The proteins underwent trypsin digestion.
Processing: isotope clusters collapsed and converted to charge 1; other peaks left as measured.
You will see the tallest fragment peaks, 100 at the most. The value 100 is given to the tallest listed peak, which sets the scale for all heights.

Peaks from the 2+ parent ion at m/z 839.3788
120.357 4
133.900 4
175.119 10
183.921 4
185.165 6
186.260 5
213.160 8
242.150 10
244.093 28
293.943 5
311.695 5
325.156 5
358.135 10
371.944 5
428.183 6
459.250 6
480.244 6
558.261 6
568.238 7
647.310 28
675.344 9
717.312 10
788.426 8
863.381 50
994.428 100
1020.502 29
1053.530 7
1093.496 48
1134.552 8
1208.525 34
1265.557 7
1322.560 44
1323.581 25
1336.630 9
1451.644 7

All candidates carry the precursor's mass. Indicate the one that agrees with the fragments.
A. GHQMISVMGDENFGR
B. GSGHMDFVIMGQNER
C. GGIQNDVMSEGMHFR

(C)

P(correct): 99%
Labelled peaks: 175.119 y1, 242.150 internal-IQ, 358.135 internal-QND, 459.250 y3, 568.238 b6-NH3, 647.310 y5, 717.312 y12-NH3^2+, 863.381 y7, 994.428 y8, 1093.496 y9, 1208.525 y10, 1322.560 y11